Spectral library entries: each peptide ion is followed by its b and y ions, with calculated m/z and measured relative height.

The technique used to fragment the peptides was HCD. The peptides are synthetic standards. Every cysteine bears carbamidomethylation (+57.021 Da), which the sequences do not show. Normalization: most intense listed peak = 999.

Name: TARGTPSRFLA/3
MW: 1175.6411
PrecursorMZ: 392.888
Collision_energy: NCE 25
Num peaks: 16
173.092 20 b2
203.139 40 y2
244.135 160 b5^2
292.661 50 b6^2
329.193 20 b3
345.700 729 y6^2
386.215 60 b4
414.228 380 b8^2
487.262 659 b5
487.762 809 b9^2
502.785 110 y9^2
506.309 110 y4
538.304 280 y10^2
544.304 999 b10^2
593.341 490 y5
690.393 659 y6

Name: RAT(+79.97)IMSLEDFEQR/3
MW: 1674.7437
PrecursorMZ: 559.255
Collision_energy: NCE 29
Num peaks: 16
175.119 160 y1
228.146 90 b2
290.148 100 y4^2
303.178 370 y2
370.662 130 b6^2
432.220 340 y3
522.244 220 b4
579.289 589 y4
653.284 320 b5
694.315 999 y5
740.316 230 b6
823.358 839 y6
853.400 70 b7
936.442 110 y7
1023.474 200 y8
1097.470 100 b9

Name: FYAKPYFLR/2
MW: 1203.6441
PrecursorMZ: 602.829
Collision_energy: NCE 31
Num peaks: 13
175.119 70 y1
311.139 230 b2
348.197 50 y5^2
382.176 70 b3
412.245 70 y6^2
435.271 10 y3
447.763 40 y7^2
529.295 90 y8^2
598.335 40 y4
695.388 999 y5
823.482 130 y6
894.520 380 y7
1057.583 30 y8

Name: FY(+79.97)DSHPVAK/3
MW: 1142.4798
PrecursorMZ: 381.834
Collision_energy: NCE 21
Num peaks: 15
147.113 160 y1
207.639 999 y4^2
218.150 230 y2
317.218 90 y3
319.685 410 y6^2
365.615 470 b5^2
377.198 230 y7^2
391.105 110 b2
414.271 769 y4
463.676 220 b7^2
498.713 879 y8^2
499.194 350 b8^2
506.132 350 b3
593.164 50 b4
730.223 320 b5

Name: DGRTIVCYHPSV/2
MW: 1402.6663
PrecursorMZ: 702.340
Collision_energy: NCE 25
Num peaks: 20
205.118 40 y2
302.171 999 y3
329.157 30 b3
401.697 20 b7^2
439.230 70 y4
538.266 120 y9^2
543.289 20 b5
551.759 649 b9^2
600.285 90 b10^2
602.293 20 y5
616.316 10 y10^2
642.357 70 b6
643.801 290 b11^2
644.827 410 y11^2
762.324 50 y6
802.388 50 b7
861.392 30 y7
965.451 230 b8
1075.524 50 y9
1102.510 829 b9

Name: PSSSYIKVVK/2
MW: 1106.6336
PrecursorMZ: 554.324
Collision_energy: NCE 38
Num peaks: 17
147.113 999 y1
185.092 609 b2
246.181 589 y2
272.124 130 b3
345.250 310 y3
359.156 90 b4
431.737 150 b8^2
473.345 480 y4
522.219 280 b5
586.429 270 y5
635.304 240 b6
749.492 150 y6
763.398 160 b7
836.524 180 y7
862.467 100 b8
923.556 340 y8
1010.588 729 y9

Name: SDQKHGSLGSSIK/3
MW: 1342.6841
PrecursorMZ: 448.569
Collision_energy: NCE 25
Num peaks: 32
147.113 669 y1
203.066 589 b2
230.114 10 b4^2
260.197 100 y2
298.643 360 b5^2
302.687 80 y6^2
327.154 290 b6^2
331.125 80 b3
347.229 60 y3
370.670 310 b7^2
374.714 20 y8^2
427.212 290 b8^2
434.261 140 y4
443.243 809 y9^2
455.723 80 b9^2
459.220 20 b4
491.282 999 y5
499.239 90 b10^2
507.291 380 y10^2
542.755 509 b11^2
571.320 839 y11^2
596.279 50 b5
599.297 240 b12^2
604.366 450 y6
628.833 719 y12^2
653.300 40 b6
691.398 240 y7
740.332 80 b7
748.420 559 y8
853.416 20 b8
885.479 220 y9
1084.502 110 b11